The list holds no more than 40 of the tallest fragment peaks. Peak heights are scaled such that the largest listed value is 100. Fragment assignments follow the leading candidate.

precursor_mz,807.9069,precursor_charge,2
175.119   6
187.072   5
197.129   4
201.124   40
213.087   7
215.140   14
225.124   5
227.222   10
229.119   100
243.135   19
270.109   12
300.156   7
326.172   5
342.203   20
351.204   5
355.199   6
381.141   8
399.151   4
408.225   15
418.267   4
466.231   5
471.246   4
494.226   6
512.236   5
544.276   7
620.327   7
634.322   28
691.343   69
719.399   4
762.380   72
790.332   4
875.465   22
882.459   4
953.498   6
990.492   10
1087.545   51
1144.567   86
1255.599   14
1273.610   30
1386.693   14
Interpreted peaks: 351.20 [y3] | 408.23 [y4] | 634.32 [y6] | 691.34 [y7] | 762.38 [y8] | 875.47 [y9] | 990.49 [y10] | 1087.55 [y11] | 544.28 [y11(2+)] | 1144.57 [y12] | 1273.61 [y13] | 1386.69 [y14] | 229.12 [b2] | 342.20 [b3] | 471.25 [b4] | 1255.60 [y13-H2O] | 201.12 [a2] | 187.07 [int(EG)] | 213.09 [int(PD)] | 215.14 [int(EL-CO)] | 225.12 [int(EL-H2O)] | 243.14 [int(EL)] | 270.11 [int(GPD)] | 300.16 [int(LEG)] | 326.17 [int(PDI)] | 399.15 [int(EGPD)]
Suggested sequence: VELEGPDIAGPEGGFK 99%
Elemental formula: C72H111N17O25; Share of listed intensity explained: 89%; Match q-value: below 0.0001; Protein: AHNAK nucleoprotein (ahnak, F1QZ50); Protein positions: 2278-2293; Measured neutral mass: 1613.799 Da

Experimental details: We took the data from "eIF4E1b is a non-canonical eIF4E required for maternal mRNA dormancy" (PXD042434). Source species: Danio rerio. Peptides were generated by digestion with trypsin. Peptides were fragmented with HCD.